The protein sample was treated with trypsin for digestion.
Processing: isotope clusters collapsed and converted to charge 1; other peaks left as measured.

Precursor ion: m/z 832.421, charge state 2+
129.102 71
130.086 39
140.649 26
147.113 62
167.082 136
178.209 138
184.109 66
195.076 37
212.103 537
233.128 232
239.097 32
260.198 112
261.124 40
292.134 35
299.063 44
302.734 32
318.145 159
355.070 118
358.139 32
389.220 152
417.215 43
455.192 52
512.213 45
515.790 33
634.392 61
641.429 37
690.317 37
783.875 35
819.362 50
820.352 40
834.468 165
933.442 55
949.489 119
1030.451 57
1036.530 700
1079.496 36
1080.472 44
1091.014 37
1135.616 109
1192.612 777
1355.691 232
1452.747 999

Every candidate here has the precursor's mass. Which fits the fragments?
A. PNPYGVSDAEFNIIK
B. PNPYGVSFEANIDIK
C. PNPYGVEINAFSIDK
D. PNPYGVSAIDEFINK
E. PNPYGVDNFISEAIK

The answer is A, PNPYGVSDAEFNIIK. Per candidate, the matched b and y ions number 12 for A, 9 for B, 7 for C, 8 for D and 8 for E.

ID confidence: 98%
Peaks accounted for: y13 = 1452.75, y11 = 1192.61, y9 = 1036.53, b2 = 212.10, internal PY-CO = 233.13, y12 = 1355.69, y7 = 834.47, internal PYG = 318.15, y8 = 949.49, y2 = 260.20, y10 = 1135.62, y1-H2O = 129.10, a2 = 184.11, y1 = 147.11, y5 = 634.39, b10 = 1030.45, b4-NH3 = 455.19, b5-NH3 = 512.21, internal PYGV = 417.22, internal PY = 261.12, y1-NH3 = 130.09, b2-NH3 = 195.08, b3-NH3 = 292.13